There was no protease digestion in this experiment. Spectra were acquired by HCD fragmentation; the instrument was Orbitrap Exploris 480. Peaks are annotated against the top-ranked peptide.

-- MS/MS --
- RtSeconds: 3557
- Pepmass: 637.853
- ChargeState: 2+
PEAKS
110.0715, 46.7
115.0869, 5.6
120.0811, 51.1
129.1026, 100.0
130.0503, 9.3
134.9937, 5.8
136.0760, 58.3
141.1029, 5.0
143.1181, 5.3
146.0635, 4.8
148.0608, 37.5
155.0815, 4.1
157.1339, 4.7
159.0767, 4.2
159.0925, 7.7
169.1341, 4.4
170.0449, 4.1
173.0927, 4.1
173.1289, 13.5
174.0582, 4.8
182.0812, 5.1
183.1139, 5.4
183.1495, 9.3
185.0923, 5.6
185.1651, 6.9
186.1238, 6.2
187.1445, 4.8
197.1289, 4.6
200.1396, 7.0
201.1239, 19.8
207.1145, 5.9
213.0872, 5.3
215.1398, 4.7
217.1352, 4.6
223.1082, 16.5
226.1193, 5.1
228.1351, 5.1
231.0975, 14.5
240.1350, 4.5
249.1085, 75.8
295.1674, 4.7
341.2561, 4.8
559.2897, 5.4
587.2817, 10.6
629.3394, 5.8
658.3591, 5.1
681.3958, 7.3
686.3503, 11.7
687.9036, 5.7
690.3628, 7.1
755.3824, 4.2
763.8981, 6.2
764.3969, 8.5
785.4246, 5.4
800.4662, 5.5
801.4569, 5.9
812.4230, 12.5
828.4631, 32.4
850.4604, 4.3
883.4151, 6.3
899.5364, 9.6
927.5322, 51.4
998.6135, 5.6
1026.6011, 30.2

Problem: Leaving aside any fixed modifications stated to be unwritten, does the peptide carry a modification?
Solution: None to report.

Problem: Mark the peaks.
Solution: y1 +E (148.0608); y2 +T (249.1085); b3 +KLV (341.2561); b7 (681.3958); b8 +F (828.4631); b9 +V (927.5322); b10 +V (1026.6011); y1-H2O (130.0503); y2-H2O (231.0975); a8 (800.4662); a9 (899.5364); precursor-NH3^2 (629.3394); Imm-F (120.0811)

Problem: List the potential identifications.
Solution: KLVGPEGFVVTE
Probability: 99%

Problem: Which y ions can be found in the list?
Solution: y1 and y2.

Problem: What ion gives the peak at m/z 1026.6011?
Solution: The m/z 1026.6011 peak is b10, meaning the first 10 residues (KLVGPEGFVV), charge 1+.

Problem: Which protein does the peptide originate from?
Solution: C-1-tetrahydrofolate synthase, cytoplasmic (MTHFD1, P11586, Homo sapiens), residues 657 to 668.